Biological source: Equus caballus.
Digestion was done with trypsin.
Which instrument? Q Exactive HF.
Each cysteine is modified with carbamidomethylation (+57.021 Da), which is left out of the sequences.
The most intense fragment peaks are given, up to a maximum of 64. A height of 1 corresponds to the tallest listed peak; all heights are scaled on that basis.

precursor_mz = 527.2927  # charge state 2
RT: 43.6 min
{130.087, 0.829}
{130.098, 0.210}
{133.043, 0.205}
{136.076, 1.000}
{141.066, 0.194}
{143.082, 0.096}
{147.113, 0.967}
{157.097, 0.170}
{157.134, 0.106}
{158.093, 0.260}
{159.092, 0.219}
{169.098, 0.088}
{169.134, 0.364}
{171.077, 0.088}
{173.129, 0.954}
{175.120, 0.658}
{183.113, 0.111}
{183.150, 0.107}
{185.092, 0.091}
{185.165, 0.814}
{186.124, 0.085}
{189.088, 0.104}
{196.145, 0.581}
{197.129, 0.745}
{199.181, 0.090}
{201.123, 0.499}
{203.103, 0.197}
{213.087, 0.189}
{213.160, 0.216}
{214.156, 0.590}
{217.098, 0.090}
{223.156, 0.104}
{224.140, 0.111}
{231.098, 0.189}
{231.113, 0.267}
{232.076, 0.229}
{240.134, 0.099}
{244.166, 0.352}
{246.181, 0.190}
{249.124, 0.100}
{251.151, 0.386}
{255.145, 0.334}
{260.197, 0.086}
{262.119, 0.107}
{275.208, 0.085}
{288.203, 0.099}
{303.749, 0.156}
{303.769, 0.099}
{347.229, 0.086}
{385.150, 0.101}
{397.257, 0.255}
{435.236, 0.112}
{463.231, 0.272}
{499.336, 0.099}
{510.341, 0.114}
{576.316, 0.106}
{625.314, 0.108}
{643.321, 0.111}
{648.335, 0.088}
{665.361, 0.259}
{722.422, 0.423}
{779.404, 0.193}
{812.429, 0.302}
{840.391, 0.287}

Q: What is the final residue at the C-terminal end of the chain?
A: It is lysine (K).

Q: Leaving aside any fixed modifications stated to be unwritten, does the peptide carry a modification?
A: Modifications to report: none.

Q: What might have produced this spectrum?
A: ISMPDIHLK
Confidence: confident

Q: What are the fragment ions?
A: 147.113 = y1, 173.129 = a2, 130.087 = y1-NH3, 201.123 = b2, 722.422 = y6, 463.231 = int PDIH, 397.257 = y3, 510.341 = y4, 183.113 = b2-H2O, 576.316 = int PDIHL, 260.197 = y2

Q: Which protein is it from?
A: AHNAK nucleoprotein (AHNAK, A0A3Q2HJF2), residues 1920 to 1928.

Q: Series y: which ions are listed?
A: y1, y2, y3, y4 and y6.